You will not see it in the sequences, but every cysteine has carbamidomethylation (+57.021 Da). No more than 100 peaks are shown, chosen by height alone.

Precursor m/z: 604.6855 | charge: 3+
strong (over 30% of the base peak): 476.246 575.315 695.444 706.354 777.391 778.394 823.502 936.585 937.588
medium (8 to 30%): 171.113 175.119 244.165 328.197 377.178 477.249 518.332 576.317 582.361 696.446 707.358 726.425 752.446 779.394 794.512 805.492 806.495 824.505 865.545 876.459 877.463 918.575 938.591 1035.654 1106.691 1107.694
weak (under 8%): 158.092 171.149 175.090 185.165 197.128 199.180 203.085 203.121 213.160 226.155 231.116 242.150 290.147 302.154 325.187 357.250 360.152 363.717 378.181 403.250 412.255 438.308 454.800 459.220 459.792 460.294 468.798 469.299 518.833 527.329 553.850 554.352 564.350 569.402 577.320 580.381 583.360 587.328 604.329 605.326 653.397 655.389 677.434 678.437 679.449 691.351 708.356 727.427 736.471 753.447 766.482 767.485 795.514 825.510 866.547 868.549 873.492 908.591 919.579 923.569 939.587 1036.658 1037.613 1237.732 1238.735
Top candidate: GLAPKLVGSLVAMVVSDR [0.99]
Modified residues: none; Molecular formula: C80H142N22O23S; Theoretical neutral mass: 1811.0339 Da; Cleavages seen: 14 of 17; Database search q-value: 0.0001; From protein: LD43650p (Mtch, Q9V3Y4); Position in protein: 86-103; Species: Drosophila melanogaster; Precursor neutral mass: 1811.035 Da
Peaks accounted for:
m/z 158.09: y1-NH3
m/z 171.11: b2
m/z 175.09: int. AM-CO
m/z 175.12: y1
m/z 185.17: int. LV-CO
m/z 203.09: int. AM
m/z 203.12: int. MV-CO
m/z 213.16: int. LV
m/z 226.16: int. PK
m/z 231.12: int. MV
m/z 242.15: b3
m/z 290.15: y2
m/z 302.15: int. VAM
m/z 360.15: y3-NH3
m/z 377.18: y3
m/z 378.18: y3 13C
m/z 403.25: b9-H2O++
m/z 412.26: b9++
m/z 438.31: int. PKLV
m/z 459.22: y4-NH3
m/z 459.79: b10-H2O++
m/z 460.29: b10-H2O++ 13C
m/z 468.80: b10++
m/z 469.30: b10++ 13C
m/z 476.25: y4
m/z 477.25: y4 13C
m/z 518.33: b11++
m/z 518.83: b11++ 13C
m/z 553.85: b12++
m/z 554.35: b12++ 13C
m/z 575.32: y5
m/z 576.32: y5 13C
m/z 577.32: y5 13C2
m/z 580.38: b6
m/z 582.36: int. PKLVGS
m/z 583.36: int. PKLVGS 13C
m/z 679.45: b7
m/z 706.35: y6
m/z 707.36: y6 13C
m/z 708.36: y6 13C2
m/z 736.47: b8
m/z 777.39: y7
m/z 778.39: y7 13C
m/z 779.39: y7 13C2
m/z 805.49: b9-H2O
m/z 806.50: b9-H2O 13C
m/z 823.50: b9
m/z 824.51: b9 13C
m/z 825.51: b9 13C2
m/z 876.46: y8
m/z 877.46: y8 13C
m/z 908.59: a10
m/z 918.58: b10-H2O
m/z 919.58: b10-H2O 13C
m/z 936.59: b10
m/z 937.59: b10 13C
m/z 938.59: b10 13C2
m/z 1035.65: b11
m/z 1036.66: b11 13C
m/z 1106.69: b12
m/z 1107.69: b12 13C
m/z 1237.73: b13
m/z 1238.74: b13 13C
Probably co-isolated: SRLAVQAFADALLVIPK [z=3] - y2 244.17, y3 357.25, b5 527.33, y5 569.40, b6 655.39, b7 726.43, y8 868.55, b8 873.49, y9 939.59

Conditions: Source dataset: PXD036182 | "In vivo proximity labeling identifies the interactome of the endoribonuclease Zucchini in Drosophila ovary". This one is from Drosophila melanogaster. TurboID proximity labeling in Drosophila ovaries was used to map the proximal proteome of the piRNA biogenesis endoribonuclease Zucchini (Zuc). Biotinylated peptides from ovaries expressing Zuc-TurboID were compared with a control TurboID construct, here a nuclear export signal (NES) TurboID. The protein sample was treated with trypsin for digestion. Mass spectrometer Orbitrap Eclipse, fragmentation HCD.